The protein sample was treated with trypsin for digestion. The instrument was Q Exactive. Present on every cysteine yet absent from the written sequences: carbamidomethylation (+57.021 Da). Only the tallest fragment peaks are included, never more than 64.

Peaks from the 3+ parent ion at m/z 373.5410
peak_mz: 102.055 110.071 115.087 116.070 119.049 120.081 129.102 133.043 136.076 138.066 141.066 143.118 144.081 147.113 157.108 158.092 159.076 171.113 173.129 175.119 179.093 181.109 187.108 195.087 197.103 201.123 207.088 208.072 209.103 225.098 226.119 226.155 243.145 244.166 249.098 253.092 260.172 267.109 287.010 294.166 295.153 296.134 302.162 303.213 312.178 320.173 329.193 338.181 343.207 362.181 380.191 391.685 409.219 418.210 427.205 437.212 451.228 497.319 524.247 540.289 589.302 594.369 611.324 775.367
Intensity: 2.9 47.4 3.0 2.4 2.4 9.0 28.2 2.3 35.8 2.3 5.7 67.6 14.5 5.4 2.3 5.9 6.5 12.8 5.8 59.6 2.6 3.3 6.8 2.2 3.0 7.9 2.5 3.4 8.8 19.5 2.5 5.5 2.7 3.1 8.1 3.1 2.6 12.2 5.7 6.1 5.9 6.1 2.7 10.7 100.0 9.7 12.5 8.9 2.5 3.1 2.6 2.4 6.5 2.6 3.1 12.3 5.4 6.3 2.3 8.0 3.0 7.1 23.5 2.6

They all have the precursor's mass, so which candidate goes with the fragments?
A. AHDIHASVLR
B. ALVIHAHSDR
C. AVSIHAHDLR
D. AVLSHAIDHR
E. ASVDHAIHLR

Final answer: D, AVLSHAIDHR. The b and y ion matches total 3 for A, 2 for B, 4 for C, 7 for D and 2 for E.

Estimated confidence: very high
Ions assigned: 110.071 is Imm-H, 143.118 is a2, 157.108 is y1-H2O, 158.092 is y1-NH3, 171.113 is b2, 173.129 is internal LS-CO, 175.119 is y1, 181.109 is internal HA-CO, 197.103 is internal SH-CO, 201.123 is internal LS, 207.088 is internal SH-H2O, 209.103 is internal HA, 225.098 is internal SH, 253.092 is internal DH, 294.166 is y2-H2O, 295.153 is y2-NH3, 296.134 is internal SHA, 312.178 is y2, 320.173 is internal LSH-H2O, 338.181 is internal LSH, 409.219 is internal LSHA, 418.210 is y7++, 427.205 is y3, 437.212 is internal HAID, 540.289 is y4, 611.324 is y5